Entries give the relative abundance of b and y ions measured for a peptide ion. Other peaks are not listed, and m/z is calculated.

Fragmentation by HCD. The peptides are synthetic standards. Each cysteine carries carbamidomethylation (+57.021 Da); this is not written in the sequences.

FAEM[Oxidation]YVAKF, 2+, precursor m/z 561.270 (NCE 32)
166.086   100% "y1"
219.113   76% "b2"
294.181   61% "y2"
348.155   14% "b3"
365.218   51% "y3"
464.287   27% "y4"
495.191   16% "b4"
627.350   30% "y5"
658.254   9% "b5"
757.323   7% "b6"
774.385   29% "y6"
828.360   3% "b7"
903.428   46% "y7"
974.465   32% "y8"

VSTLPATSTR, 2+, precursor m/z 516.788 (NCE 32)
175.119   2% "y1"
187.108   4% "b2"
288.155   7% "b3"
316.672   23% "y6(2+)"
363.199   1% "y3"
464.246   3% "y4"
535.283   5% "y5"
632.336   100% "y6"
745.420   6% "y7"
846.468   10% "y8"
933.500   7% "y9"

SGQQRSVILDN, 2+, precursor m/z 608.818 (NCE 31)
133.061   49% "y1"
145.061   2% "b2"
248.088   59% "y2"
273.119   3% "b3"
361.172   27% "y3"
372.193   11% "b7(2+)"
428.735   15% "b8(2+)"
474.256   5% "y4"
485.277   2% "b9(2+)"
542.791   3% "b10(2+)"
557.279   6% "b5"
644.311   8% "b6"
743.379   60% "b7"
856.464   100% "b8"
944.516   3% "y8"
969.548   59% "b9"
1084.575   32% "b10"

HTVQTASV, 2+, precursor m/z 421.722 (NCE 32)
118.086   66% "y1"
205.118   100% "y2"
233.624   3% "b4(2+)"
239.114   96% "b2"
284.148   4% "b5(2+)"
319.666   1% "b6(2+)"
338.182   76% "b3"
363.182   3% "b7(2+)"
466.241   44% "b4"
505.262   2% "y5"
567.289   34% "b5"
638.326   20% "b6"
725.358   8% "b7"

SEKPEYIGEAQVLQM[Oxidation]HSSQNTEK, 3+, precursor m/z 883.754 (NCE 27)
147.113   3% "y1"
217.082   5% "b2"
276.155   2% "y2"
345.177   9% "b3"
442.230   3% "b4"
465.717   3% "y8(2+)"
491.246   3% "y4"
571.272   3% "b5"
603.264   3% "y10(2+)"
616.793   3% "b11(2+)"
619.305   3% "y5"
659.806   6% "y11(2+)"
666.328   3% "b12(2+)"
706.337   8% "y6"
709.341   5% "y12(2+)"
734.336   3% "b6"
773.370   3% "y13(2+)"
793.369   9% "y7"
808.888   3% "y14(2+)"
847.420   9% "b7"
860.417   2% "b15(2+)"
901.921   20% "y16(2+)"
928.946   3% "b16(2+)"
930.428   9% "y8"
958.463   11% "y17(2+)"
1039.994   11% "y18(2+)"
1077.463   9% "y9"
1080.007   3% "b19(2+)"
1104.521   8% "b10"
1153.042   100% "y20(2+)"
1205.521   6% "y10"
1217.089   3% "y21(2+)"
1232.579   3% "b11"
1318.606   9% "y11"
1331.648   5% "b12"
1545.733   3% "y13"

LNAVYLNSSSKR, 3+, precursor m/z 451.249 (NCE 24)
175.119   4% "y1"
228.134   31% "b2"
282.659   1% "y5(2+)"
299.171   14% "b3"
339.680   5% "y6(2+)"
390.246   2% "y3"
396.222   14% "y7(2+)"
398.240   2% "b4"
477.278   4% "y4"
477.754   100% "y8(2+)"
527.288   36% "y9(2+)"
561.303   2% "b5"
562.807   82% "y10(2+)"
564.310   9% "y5"
619.828   51% "y11(2+)"
678.353   30% "y6"
791.437   14% "y7"
954.500   19% "y8"
1053.569   2% "y9"

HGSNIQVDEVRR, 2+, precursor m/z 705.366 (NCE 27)
175.119   73% "y1"
195.088   19% "b2"
396.163   8% "b4"
430.288   16% "y3"
509.247   13% "b5"
559.331   100% "y4"
608.326   24% "y10(2+)"
636.836   40% "y11(2+)"
674.358   9% "y5"
736.374   14% "b7"
851.401   98% "b8"
901.485   12% "y7"
980.443   16% "b9"
1014.569   7% "y8"
1235.613   54% "b11"
1272.666   9% "y11"

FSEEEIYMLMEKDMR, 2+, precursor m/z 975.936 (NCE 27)
306.159   82% "y2"
493.193   9% "b4"
622.235   27% "b5"
678.324   18% "y5"
735.320   27% "b6"
809.364   45% "y6"
858.886   9% "y13(2+)"
902.402   9% "y14(2+)"
922.448   36% "y7"
1053.489   55% "y8"
1216.552   100% "y9"
1329.636   27% "y10"